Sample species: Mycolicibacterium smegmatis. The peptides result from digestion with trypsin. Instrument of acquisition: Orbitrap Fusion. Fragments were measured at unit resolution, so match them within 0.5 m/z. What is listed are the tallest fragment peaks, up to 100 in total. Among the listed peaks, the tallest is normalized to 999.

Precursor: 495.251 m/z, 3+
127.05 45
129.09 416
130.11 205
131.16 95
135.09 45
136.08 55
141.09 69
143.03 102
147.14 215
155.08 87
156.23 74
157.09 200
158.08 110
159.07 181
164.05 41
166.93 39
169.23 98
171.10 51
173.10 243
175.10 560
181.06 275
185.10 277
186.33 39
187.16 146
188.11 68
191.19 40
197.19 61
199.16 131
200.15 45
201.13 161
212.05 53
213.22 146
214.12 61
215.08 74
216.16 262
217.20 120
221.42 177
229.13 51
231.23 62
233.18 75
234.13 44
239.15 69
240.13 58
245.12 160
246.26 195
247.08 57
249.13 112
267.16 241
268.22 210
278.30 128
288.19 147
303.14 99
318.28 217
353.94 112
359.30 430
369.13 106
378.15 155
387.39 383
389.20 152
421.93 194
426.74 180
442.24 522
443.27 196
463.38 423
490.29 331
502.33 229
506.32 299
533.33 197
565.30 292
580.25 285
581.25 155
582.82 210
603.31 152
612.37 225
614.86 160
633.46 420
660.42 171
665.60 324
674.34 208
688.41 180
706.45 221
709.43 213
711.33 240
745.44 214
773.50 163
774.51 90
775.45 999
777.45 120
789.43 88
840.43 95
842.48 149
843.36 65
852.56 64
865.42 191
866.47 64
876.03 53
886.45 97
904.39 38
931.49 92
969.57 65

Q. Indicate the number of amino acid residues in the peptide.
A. 13 residues in total.

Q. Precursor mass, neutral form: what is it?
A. 1482.731 Da, found by subtracting 1.00728 from the m/z and multiplying the difference by 3.

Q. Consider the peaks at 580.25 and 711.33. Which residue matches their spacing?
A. Observed difference: 131.08. Matching residue: methionine (M). Residue mass: 131.04.

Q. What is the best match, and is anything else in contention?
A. LAEHEMPGLM(+15.99)ALR (confidence 0.95)

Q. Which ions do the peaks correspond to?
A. 175.10 y1 | 359.30 y3 | 387.39 y7^2 | 506.32 y4 | 580.25 b5 | 185.10 b2 | 711.33 b6 | 157.09 a2 or y1-H2O | 865.42 b8 | 773.50 y7 | 288.19 y2 | 774.51 y7 iso1 | 866.47 b8 iso1 | 904.39 y8

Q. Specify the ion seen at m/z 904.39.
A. It is y8 at m/z 904.39: the last 8 residues (MPGLMALR), charge 1+.

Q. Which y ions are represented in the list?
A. y1, y2, y3, y4, y7 and y8.

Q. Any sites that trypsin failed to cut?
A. None were missed.

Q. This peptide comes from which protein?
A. Adenosylhomocysteinase (ahcY, A4ZHR8), residues 31 to 43.